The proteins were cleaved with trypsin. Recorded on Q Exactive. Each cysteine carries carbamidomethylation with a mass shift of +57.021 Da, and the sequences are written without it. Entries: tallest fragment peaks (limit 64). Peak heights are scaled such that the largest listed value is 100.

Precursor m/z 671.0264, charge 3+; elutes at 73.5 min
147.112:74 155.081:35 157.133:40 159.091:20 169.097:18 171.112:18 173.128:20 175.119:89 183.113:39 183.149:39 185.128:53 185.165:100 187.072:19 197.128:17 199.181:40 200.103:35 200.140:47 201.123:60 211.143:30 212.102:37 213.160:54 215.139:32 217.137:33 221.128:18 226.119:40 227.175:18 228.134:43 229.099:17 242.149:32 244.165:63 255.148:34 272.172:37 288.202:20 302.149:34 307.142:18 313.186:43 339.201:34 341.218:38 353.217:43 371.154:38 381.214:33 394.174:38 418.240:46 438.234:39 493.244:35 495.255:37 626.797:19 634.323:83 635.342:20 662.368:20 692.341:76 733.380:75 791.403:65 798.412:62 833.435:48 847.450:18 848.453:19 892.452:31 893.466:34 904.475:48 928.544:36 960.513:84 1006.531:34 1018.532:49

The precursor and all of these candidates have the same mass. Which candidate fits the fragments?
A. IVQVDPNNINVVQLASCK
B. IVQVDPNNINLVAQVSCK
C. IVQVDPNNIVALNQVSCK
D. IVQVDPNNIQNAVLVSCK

B = IVQVDPNNINLVAQVSCK. The matched b and y ions number 7 for A, 10 for B, 7 for C and 7 for D.

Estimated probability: 0.99
Fragment annotation:
m/z 147.112: y1
m/z 185.165: a2
m/z 213.160: b2
m/z 302.149: y5-H2O++
m/z 307.142: y2
m/z 341.218: b3
m/z 394.174: y3
m/z 493.244: y4
m/z 635.342: b6-NH3
m/z 692.341: y6
m/z 791.403: y7
m/z 904.475: y8
m/z 1018.532: y9